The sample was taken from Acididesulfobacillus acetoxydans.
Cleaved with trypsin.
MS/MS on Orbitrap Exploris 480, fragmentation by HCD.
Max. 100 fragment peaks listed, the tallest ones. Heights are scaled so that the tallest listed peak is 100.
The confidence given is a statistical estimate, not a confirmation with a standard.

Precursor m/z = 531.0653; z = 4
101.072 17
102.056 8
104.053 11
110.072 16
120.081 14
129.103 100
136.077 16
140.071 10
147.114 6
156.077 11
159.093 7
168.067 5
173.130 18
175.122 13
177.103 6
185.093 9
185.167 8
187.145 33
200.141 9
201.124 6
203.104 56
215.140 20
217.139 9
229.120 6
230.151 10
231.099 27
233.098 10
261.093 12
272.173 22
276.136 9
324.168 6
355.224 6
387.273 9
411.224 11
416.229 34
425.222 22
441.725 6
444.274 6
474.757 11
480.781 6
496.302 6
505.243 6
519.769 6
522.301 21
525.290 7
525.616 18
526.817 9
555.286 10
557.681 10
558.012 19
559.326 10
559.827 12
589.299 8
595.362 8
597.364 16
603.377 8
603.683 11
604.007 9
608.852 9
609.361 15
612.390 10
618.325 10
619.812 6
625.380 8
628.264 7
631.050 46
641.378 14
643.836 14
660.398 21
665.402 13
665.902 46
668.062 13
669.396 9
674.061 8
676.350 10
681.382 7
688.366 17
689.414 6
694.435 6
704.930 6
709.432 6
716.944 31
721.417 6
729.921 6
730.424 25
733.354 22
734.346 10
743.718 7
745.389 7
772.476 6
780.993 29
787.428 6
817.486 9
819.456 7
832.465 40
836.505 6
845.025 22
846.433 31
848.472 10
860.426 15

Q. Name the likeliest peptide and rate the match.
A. TETTQKLNNIRIPPQVLR, almost certain

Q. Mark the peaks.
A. {"Q immonium": 101.072, "E immonium": 102.056, "y1": 175.122, "a2": 203.104, "b2": 231.099, "y6^2+": 355.224, "y3": 387.273, "y5-NH3": 595.362, "y15^3+": 597.364, "y10^2+": 603.377, "y5": 612.390, "y16^3+": 631.050, "y11^2+": 660.398, "y17^3+": 674.061, "y6": 709.432, "y12^2+": 716.944, "y13-NH3^2+": 772.476, "y13^2+": 780.993, "y14-NH3^2+": 836.505, "y14^2+": 845.025}

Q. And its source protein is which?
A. Uncharacterized protein (DEACI_2079, A0A8S0VWZ9), residues 2 to 19.

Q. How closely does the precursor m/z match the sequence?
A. That is an error of +12.0 ppm, since the calculated m/z is 531.0589.

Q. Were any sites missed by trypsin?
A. After K6 and R11; 2 in total.

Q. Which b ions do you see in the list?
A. b2.